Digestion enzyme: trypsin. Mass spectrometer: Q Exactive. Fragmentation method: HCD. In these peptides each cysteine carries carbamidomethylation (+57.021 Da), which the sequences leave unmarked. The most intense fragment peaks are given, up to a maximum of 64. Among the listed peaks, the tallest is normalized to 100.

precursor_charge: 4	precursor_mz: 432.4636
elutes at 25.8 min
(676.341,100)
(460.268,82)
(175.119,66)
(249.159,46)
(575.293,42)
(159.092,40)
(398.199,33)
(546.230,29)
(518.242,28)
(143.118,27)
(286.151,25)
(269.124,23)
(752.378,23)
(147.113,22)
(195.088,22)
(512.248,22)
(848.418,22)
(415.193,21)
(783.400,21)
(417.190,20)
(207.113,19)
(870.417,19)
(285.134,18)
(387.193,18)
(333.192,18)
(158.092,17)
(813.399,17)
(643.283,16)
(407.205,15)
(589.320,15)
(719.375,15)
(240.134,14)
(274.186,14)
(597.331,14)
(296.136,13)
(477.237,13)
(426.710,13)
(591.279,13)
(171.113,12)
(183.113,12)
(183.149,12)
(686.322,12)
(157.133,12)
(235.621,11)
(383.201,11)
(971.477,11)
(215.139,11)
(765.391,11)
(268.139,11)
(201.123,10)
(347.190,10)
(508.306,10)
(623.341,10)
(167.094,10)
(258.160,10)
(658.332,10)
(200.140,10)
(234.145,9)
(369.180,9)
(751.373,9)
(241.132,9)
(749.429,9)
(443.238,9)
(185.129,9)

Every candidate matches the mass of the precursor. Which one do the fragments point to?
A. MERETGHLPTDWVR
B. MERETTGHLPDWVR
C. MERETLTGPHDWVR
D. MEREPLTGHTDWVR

Option: D; peptide: MEREPLTGHTDWVR. Ion matches (b and y): 9 for A, 7 for B, 7 for C and 13 for D.

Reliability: 0.99
What each peak is: y(1)-NH3 = 158.09; imm W = 159.09; GH-CO internal = 167.09; y(1) = 175.12; GH internal = 195.09; LT internal = 215.14; ER-H2O internal = 268.14; y(2) = 274.19; ER internal = 286.15; TGH internal = 296.14; REP internal = 383.20; y(6)-H2O(2+) = 398.20; y(6)(2+) = 407.21; ERE internal = 415.19; b(3) = 417.19; y(7)-H2O(2+) = 426.71; y(3)-NH3 = 443.24; y(3) = 460.27; y(8)-H2O(2+) = 477.24; EREP internal = 512.25; b(13)(3+) = 518.24; b(4) = 546.23; y(4) = 575.29; b(5) = 643.28; y(5)-H2O = 658.33; y(5) = 676.34; y(6) = 813.40; y(7) = 870.42; y(8) = 971.48